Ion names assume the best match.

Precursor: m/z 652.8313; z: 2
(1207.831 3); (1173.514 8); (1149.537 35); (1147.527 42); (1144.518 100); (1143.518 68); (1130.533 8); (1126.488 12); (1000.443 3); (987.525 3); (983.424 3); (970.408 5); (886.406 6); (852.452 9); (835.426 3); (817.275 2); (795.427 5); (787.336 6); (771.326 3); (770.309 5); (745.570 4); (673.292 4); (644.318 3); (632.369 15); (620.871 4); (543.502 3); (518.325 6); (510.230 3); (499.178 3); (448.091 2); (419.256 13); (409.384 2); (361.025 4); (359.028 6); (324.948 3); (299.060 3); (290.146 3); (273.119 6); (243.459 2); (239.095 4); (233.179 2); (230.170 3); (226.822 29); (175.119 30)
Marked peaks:
175.119,y1 +R
290.146,y2 +D
510.230,y4 +GY
673.292,y5 +Y
787.336,y6 +N
886.406,y7 +V
419.256,b1 +(+304.21)-N
518.325,b2 +V
632.369,b3 +N
795.427,b4 +Y
852.452,b5 +G
1130.533,b7 +YD
273.119,y2-NH3
770.309,y6-NH3
835.426,b5-NH3
644.318,prec-NH3 2+
499.178,int(YGYD)
Rank 1: (+304.21)-NVNYGYDR
How sure: 99%
Modifications: a TMTpro tag on the N-terminus | Error: -0.1 ppm | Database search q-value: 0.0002 | Source protein: Fibronectin type-III domain-containing protein (Bd3027, Q6MIW8) | Residues: 1378-1385 | Measured neutral mass: 1303.648 Da | Residues whose order the peaks leave open: none

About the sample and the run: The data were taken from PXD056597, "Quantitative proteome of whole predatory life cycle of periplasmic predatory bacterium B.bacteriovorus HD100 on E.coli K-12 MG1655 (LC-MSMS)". The sample originates from Bdellovibrio bacteriovorus HD100. The enzyme used for digestion was trypsin. These spectra were measured on Orbitrap Fusion Lumos.